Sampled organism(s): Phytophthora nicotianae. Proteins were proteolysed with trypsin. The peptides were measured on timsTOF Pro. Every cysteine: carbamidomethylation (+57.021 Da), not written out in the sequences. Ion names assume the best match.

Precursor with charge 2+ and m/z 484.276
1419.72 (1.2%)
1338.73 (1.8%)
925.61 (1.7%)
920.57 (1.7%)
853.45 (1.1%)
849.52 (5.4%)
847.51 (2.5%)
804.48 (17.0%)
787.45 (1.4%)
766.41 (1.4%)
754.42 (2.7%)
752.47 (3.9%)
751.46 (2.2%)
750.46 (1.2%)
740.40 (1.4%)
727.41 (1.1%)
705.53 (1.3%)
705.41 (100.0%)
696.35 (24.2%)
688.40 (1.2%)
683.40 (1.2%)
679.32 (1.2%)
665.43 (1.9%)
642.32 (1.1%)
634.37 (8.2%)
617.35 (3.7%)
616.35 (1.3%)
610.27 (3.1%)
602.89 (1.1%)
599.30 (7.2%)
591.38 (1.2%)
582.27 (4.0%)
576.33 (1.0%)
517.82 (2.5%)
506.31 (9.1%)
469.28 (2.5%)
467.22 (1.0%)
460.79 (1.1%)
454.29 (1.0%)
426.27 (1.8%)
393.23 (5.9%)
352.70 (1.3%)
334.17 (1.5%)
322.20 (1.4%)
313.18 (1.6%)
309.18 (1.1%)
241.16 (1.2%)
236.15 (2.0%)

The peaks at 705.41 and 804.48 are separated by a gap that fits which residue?
Delta = 99.07; match: valine (V) (residue mass 99.07).

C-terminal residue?
That is arginine (R).

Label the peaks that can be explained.
393.23 is y3, 506.31 is y4, 634.37 is y5, 705.41 is y6, 804.48 is y7, 334.17 is b3, 617.35 is y5-NH3, 309.18 is y5-NH3(2+), 787.45 is y7-NH3

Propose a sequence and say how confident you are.
1. YVAQLFAR [confident, 99%]